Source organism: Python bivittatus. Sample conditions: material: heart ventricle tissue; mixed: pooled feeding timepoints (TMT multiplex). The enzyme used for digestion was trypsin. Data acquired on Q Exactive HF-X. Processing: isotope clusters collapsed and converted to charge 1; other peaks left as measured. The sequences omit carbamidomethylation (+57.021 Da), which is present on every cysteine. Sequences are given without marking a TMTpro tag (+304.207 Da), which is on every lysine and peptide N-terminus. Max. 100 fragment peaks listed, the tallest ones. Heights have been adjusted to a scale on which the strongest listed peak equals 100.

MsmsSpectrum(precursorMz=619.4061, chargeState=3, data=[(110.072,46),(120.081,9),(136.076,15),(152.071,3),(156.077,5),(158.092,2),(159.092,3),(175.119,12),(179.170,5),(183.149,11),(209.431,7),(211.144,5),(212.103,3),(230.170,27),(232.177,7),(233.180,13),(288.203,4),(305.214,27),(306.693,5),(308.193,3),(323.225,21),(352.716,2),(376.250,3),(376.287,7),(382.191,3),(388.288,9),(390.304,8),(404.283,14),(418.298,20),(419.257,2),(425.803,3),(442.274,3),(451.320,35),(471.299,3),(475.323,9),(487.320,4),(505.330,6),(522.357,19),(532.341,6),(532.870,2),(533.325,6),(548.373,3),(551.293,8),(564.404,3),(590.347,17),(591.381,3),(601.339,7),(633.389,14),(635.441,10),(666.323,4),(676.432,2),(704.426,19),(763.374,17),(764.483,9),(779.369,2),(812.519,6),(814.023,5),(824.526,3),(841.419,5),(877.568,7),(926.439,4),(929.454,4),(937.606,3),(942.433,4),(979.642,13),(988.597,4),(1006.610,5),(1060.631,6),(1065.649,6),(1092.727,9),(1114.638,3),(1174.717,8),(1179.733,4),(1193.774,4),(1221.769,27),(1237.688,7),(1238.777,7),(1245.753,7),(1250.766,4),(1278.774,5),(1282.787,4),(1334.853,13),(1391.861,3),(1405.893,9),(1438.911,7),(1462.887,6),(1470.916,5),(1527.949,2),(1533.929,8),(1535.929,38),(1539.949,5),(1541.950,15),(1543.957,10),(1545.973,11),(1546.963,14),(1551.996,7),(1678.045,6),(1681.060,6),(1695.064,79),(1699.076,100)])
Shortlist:
  IKELELAK (prob. 99%)
Modifications: only the fixed ones | Molecular formula: C67[13C]21H153N13[15N]6O22 | Theoretical neutral mass: 1855.1964 Da | Precursor error: +0.0 ppm | Backbone bonds with an ion: 7 of 7 | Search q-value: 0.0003 | Source protein: Hsp90 co-chaperone Cdc37 (CDC37, A0A9F2QZ59) | Taxon: Python bivittatus | Residues the ladder does not order: none
Annotated peaks: y1 at 451.320 | y2 at 522.357 | y3 at 635.441 | y4 at 764.483 | y5 at 877.568 | y6 at 1006.610 | y7 at 1438.911 | b1 at 418.298 | b2++ at 425.803 | b3 at 979.642 | b4 at 1092.727 | b5 at 1221.769 | b6 at 1334.853 | b7 at 1405.893 | y2-NH3 at 505.330 | y6-H2O at 988.597 | a1 at 390.304 | a5 at 1193.774 | cleaved tag at 305.214